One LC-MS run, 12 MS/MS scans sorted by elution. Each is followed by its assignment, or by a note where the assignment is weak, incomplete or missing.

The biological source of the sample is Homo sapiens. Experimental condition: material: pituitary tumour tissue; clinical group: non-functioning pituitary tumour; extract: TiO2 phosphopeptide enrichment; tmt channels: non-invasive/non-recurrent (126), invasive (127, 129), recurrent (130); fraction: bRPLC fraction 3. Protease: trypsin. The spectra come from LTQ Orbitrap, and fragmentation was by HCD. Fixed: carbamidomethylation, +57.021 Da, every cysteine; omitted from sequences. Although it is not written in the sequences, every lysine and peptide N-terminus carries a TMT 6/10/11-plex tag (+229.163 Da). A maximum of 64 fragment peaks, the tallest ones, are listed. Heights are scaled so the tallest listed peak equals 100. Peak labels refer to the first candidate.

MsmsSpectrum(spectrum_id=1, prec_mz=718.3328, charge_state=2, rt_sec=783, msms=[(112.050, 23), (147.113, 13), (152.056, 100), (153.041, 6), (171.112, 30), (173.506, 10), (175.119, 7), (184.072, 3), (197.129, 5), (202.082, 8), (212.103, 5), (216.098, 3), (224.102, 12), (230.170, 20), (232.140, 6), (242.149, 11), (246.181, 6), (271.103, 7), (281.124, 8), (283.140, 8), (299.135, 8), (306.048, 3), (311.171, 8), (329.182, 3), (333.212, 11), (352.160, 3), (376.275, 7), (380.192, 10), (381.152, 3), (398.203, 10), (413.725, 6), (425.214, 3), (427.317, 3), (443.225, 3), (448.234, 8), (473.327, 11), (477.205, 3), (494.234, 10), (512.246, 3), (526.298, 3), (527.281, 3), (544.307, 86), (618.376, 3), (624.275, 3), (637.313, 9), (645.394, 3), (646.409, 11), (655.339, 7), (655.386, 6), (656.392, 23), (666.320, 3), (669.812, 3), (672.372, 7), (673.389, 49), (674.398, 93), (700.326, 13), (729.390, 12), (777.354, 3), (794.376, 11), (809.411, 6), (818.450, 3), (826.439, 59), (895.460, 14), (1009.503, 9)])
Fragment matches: none
Sequences that fit: not identified

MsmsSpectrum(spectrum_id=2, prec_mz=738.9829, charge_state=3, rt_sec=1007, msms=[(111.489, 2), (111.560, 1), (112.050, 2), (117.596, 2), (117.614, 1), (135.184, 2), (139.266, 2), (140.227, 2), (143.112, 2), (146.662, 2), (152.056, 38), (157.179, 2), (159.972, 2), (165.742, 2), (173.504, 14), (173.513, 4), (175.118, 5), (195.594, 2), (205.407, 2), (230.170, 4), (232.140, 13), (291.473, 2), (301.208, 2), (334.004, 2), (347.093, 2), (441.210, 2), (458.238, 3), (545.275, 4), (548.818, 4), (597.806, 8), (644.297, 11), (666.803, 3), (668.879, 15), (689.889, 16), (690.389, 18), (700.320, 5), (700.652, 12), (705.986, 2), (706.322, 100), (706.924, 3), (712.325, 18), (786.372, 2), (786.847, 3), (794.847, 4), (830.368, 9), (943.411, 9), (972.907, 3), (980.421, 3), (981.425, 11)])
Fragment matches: 175.12 -> y1; 230.17 -> cleaved tag; 232.14 -> y2; 301.21 -> b1; 441.21 -> y4-NH3; 458.24 -> y4; 545.28 -> b3; 644.30 -> y11^2+; 706.32 -> precursor-H3PO4^3+; 786.37 -> y7; 786.85 -> y14-H3PO4^2+; 794.85 -> b12-H3PO4^2+; 830.37 -> b6-H3PO4; 943.41 -> b15-H3PO4^2+
Sequences that fit:
* AEDS[+79.9663]SESREEEQAPEGR, 60%
* AEDSS[+79.9663]ESREEEQAPEGR, 30%
Same sequence; the site is what is uncertain.
Source protein: N-acetyl-beta-glucosaminyl-glycoprotein 4-beta-N-acetylgalactosaminyltransferase 1 (B4GALNT4, Q76KP1)

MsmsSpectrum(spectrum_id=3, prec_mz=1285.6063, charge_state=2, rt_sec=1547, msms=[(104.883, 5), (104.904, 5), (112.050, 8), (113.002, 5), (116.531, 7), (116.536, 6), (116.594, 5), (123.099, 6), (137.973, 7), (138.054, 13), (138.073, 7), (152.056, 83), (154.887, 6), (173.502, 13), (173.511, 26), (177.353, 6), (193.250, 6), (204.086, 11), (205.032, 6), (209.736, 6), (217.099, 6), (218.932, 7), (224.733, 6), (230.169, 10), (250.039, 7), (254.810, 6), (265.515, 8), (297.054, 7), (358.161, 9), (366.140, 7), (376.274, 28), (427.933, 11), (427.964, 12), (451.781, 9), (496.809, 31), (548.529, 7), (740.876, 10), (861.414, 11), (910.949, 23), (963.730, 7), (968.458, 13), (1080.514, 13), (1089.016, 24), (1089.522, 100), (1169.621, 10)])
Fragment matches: none
Sequences that fit: unknown

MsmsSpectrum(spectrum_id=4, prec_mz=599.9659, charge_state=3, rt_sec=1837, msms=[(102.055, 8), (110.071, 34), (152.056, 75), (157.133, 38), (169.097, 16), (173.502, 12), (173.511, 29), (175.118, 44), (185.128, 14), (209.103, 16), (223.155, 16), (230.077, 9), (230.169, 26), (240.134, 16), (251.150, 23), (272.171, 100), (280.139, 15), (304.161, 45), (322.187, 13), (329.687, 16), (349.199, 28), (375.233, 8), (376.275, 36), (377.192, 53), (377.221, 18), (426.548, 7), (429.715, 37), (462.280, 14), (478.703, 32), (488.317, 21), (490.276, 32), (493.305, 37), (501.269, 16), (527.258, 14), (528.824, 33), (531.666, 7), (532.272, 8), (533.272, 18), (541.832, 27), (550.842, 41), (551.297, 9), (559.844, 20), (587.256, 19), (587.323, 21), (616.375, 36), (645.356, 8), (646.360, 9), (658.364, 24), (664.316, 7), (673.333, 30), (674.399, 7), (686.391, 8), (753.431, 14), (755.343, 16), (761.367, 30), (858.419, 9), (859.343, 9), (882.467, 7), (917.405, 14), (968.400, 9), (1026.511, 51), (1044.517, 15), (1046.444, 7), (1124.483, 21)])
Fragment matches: 102.06 -> immonium E; 110.07 -> immonium H; 175.12 -> y1; 230.17 -> cleaved tag; 375.23 -> y3; 377.22 -> y6^2+; 488.32 -> y4; 616.38 -> y5; 673.33 -> b4; 753.43 -> y6
Sequences that fit:
* VDNDENEHQLSLR, 75%

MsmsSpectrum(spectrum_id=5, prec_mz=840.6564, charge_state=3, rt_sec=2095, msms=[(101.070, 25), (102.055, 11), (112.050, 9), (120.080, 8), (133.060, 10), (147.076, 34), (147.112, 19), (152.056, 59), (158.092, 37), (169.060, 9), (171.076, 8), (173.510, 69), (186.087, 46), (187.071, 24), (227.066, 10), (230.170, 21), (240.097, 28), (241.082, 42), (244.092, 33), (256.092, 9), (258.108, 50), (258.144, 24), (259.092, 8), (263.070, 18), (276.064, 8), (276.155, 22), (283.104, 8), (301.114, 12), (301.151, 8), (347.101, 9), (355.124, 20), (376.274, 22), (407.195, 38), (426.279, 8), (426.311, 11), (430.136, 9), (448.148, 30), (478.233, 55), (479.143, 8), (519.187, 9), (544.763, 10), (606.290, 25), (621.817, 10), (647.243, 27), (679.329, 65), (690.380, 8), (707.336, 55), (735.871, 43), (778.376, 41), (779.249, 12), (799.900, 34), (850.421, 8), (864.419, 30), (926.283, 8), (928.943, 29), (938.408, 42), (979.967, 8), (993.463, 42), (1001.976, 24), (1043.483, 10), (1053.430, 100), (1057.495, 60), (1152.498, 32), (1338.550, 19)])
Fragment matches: none
Sequences that fit: no confident match

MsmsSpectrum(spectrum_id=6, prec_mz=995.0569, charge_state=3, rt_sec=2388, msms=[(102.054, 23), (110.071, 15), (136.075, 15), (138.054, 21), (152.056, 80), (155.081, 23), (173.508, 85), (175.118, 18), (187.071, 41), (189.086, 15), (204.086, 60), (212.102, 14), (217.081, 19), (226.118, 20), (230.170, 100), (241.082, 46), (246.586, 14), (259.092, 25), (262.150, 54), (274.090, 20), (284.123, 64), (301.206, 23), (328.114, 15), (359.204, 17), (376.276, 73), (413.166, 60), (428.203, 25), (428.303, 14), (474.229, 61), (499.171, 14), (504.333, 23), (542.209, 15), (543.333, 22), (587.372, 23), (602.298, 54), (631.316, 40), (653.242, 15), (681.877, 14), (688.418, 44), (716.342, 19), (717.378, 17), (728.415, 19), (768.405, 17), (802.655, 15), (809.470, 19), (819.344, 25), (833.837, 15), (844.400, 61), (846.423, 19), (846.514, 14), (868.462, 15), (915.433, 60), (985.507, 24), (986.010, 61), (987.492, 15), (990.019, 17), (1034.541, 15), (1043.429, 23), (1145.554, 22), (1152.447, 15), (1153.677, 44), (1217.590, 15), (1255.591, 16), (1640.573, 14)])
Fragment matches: 102.05 -> immonium E; 175.12 -> y1; 230.17 -> cleaved tag; 262.15 -> y2; 474.23 -> y4; 717.38 -> b4; 819.34 -> y7; 846.42 -> b5; 1152.45 -> y10
Sequences that fit:
* INMEEES[+79.9663]ESESEQSMDSEEPDSR, 55%
* INMEEESES[+79.9663]ESEQSMDSEEPDSR, 15%
* INMEEESESES[+79.9663]EQSMDSEEPDSR, 10%
Same sequence; the site is what is uncertain.

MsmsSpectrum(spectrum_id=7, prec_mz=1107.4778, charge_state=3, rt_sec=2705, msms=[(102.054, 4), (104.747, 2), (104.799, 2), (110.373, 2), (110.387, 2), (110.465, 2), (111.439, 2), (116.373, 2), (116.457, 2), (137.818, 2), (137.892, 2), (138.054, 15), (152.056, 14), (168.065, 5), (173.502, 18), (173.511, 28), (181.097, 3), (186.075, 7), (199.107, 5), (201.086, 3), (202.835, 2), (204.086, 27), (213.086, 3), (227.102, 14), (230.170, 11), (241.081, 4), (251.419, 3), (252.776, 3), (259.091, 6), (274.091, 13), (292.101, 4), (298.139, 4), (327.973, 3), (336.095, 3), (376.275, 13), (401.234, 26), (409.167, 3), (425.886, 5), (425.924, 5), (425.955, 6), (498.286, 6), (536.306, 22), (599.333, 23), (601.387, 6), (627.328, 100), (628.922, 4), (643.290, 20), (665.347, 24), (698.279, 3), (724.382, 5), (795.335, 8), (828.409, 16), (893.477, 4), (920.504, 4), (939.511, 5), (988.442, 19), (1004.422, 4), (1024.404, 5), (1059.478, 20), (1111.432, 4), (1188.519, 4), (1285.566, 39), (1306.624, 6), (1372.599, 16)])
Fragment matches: 102.05 -> immonium E; 199.11 -> internal PE-CO; 201.09 -> internal EA; 227.10 -> internal PE; 230.17 -> cleaved tag; 298.14 -> internal PEA; 376.28 -> y1; 401.23 -> b2; 498.29 -> b3; 536.31 -> y2; 599.33 -> a4; 627.33 -> b4; 643.29 -> y8^2+; 665.35 -> y3; 724.38 -> b5; 828.41 -> y4; 920.50 -> b7; 988.44 -> y5; 1059.48 -> y6; 1188.52 -> y7; 1285.57 -> y8; 1306.62 -> b11-H3PO4; 1372.60 -> y9
Sequences that fit:
* GNPEPPVS[+79.9663]GEMDDNSLSPEACYECK, 90%
* GNPEPPVSGEMDDNS[+79.9663]LSPEACYECK, 5%
Same sequence; the site is what is uncertain.
Error: -0.3 ppm | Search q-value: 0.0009 | Source protein: Fibrillin-1 (FBN1, P35555)

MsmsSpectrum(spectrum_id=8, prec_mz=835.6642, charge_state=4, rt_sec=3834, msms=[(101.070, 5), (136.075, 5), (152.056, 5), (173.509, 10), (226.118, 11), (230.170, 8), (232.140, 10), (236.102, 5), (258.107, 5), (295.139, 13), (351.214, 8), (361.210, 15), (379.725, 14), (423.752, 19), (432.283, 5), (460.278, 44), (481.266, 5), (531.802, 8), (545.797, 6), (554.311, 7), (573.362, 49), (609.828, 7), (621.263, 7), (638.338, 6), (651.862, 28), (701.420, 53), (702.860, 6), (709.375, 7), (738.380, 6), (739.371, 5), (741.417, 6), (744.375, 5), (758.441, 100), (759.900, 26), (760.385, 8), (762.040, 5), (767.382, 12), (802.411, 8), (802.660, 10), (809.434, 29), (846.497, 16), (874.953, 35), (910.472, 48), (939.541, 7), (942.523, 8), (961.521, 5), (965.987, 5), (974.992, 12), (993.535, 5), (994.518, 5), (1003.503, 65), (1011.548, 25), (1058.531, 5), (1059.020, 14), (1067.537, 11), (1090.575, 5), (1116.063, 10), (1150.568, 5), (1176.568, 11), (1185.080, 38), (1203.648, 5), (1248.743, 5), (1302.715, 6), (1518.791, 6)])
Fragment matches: 101.07 -> immonium Q; 226.12 -> internal PQ; 230.17 -> cleaved tag; 232.14 -> y2; 258.11 -> internal GEA; 351.21 -> y4-NH3^2+; 361.21 -> b1; 423.75 -> y5^2+; 432.28 -> a2; 460.28 -> b2; 481.27 -> y6^2+; 573.36 -> b3; 651.86 -> y9^2+; 701.42 -> b4; 709.38 -> y10^2+; 741.42 -> b5-NH3; 744.38 -> y18^3+; 758.44 -> b5; 759.90 -> y11^2+; 809.43 -> y12^2+; 846.50 -> y5; 874.95 -> y13^2+; 910.47 -> y14^2+; 942.52 -> b7; 961.52 -> y6; 965.99 -> y15-H2O^2+; 974.99 -> y15^2+; 1003.50 -> y16^2+; 1011.55 -> b8-H3PO4; 1058.53 -> y17-H2O^2+; 1059.02 -> y17-NH3^2+; 1067.54 -> y17^2+; 1090.58 -> y7; 1116.06 -> y18^2+; 1150.57 -> y19-H3PO4^2+; 1203.65 -> y8; 1302.72 -> y9; 1518.79 -> y11
Sequences that fit:
* MVIQGPSS[+79.9663]PQGEAMVTDVLEDQKEGR, 98%
Error: -0.5 ppm | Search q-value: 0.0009 | Source protein: TP53-binding protein 1 (TP53BP1, Q12888)

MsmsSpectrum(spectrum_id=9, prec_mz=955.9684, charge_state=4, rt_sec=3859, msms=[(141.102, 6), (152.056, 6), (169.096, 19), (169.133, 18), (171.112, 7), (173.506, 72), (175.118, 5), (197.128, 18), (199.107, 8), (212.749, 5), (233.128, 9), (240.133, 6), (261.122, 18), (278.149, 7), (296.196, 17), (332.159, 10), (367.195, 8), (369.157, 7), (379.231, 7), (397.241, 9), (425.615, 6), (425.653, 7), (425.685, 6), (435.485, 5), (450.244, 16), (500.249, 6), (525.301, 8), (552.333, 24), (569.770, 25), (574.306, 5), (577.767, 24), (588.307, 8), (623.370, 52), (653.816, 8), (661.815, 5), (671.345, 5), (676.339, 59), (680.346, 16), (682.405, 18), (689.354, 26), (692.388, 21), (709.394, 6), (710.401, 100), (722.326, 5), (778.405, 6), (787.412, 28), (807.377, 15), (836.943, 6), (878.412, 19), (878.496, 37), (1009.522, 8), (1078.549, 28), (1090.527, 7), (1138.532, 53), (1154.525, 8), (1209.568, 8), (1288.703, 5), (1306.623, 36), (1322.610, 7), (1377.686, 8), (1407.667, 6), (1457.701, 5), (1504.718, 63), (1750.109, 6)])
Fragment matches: 141.10 -> internal PA-CO; 169.10 -> internal PA; 169.13 -> internal PV-CO; 171.11 -> internal PT-CO; 175.12 -> y1; 197.13 -> internal PV; 199.11 -> internal PT; 233.13 -> internal PY-CO; 240.13 -> internal PAA; 261.12 -> internal PY; 296.20 -> internal PVV; 332.16 -> internal APY; 367.20 -> internal PTPA; 397.24 -> internal TPVV; 450.24 -> y3; 500.25 -> internal PAPYA; 525.30 -> internal PVVTGA; 552.33 -> b4; 569.77 -> y9^2+; 623.37 -> b5; 653.82 -> y11^2+; 676.34 -> y5; 682.41 -> a6; 692.39 -> b6-H2O; 710.40 -> b6; 807.38 -> y6; 878.41 -> y7; 878.50 -> b8; 1138.53 -> y9; 1209.57 -> y10; 1306.62 -> y11; 1407.67 -> y12; 1504.72 -> y13
Sequences that fit:
* GPPAASPAM[+15.9949]S[+79.9663]PTTPVVTGATSLPTPAPYAMPEFQR, 70%
* GPPAASPAM[+15.9949]SPTT[+79.9663]PVVTGATSLPTPAPYAMPEFQR, 10%
Same sequence; the site is what is uncertain.

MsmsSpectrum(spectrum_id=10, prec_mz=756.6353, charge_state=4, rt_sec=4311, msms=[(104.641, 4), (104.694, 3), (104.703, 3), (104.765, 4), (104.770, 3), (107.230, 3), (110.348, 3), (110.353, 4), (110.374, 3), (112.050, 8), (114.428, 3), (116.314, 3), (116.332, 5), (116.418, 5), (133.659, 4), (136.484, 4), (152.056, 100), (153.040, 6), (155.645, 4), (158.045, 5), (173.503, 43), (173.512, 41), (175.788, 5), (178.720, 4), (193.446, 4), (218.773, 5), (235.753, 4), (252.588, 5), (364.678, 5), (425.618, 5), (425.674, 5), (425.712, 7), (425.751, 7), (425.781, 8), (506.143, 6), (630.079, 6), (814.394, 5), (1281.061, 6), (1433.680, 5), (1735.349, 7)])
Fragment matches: none
Sequences that fit: no reliable match

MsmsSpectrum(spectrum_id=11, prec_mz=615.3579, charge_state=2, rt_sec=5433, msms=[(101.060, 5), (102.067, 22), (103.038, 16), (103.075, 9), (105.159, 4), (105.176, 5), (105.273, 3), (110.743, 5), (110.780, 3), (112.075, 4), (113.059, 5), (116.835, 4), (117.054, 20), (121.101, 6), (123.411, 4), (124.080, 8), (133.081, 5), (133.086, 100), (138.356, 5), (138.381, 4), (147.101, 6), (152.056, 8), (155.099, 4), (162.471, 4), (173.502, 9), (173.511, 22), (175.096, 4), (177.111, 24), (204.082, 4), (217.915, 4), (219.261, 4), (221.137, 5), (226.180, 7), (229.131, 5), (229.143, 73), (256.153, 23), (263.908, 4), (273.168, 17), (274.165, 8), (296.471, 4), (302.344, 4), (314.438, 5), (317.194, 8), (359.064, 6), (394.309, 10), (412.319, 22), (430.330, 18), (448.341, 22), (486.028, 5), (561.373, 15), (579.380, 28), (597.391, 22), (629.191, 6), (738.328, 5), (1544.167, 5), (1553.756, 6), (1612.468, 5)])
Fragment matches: none
Sequences that fit: unassigned

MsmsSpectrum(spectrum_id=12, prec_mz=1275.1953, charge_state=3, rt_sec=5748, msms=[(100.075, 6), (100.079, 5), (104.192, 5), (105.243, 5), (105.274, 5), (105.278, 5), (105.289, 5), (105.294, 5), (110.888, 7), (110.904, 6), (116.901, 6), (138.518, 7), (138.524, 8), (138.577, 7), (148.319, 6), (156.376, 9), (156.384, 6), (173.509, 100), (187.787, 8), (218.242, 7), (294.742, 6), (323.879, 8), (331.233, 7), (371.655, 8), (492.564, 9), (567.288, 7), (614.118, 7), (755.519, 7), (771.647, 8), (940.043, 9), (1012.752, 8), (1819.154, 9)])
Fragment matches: none
Sequences that fit: not identified